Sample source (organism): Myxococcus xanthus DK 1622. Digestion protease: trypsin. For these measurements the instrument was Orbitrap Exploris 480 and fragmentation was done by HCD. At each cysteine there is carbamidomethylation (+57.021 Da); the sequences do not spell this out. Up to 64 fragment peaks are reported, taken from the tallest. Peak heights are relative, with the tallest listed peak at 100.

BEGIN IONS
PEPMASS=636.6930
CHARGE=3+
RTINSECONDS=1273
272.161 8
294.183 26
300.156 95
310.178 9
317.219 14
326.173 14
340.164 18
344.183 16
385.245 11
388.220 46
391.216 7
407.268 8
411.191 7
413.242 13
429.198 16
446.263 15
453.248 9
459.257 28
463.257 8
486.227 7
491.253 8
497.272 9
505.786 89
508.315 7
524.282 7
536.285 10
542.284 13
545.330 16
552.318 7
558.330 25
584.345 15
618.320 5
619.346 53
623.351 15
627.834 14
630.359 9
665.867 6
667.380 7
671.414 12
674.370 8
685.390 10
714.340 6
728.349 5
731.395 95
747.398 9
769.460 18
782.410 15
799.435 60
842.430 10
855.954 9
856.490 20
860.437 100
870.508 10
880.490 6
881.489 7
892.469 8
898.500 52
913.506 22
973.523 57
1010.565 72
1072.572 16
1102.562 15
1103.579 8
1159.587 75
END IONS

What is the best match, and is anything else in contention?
{"KLGEGVTNVPGGQLVAPGSK": "probable"}

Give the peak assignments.
m/z 300.156: int(LGE)
m/z 340.164: int(PGGQ)
m/z 388.220: y4
m/z 391.216: b8-H2O 2+
m/z 453.248: int(PGGQL)
m/z 459.257: y5
m/z 497.272: y11-NH3 2+
m/z 505.786: y11 2+
m/z 552.318: int(PGGQLV)
m/z 558.330: y6
m/z 584.345: b6
m/z 667.380: b7-H2O
m/z 671.414: y7
m/z 685.390: b7
m/z 782.410: b8-NH3
m/z 799.435: b8
m/z 856.490: y9
m/z 870.508: a9
m/z 880.490: b9-H2O
m/z 881.489: b19 2+
m/z 898.500: b9
m/z 913.506: y10
m/z 1010.565: y11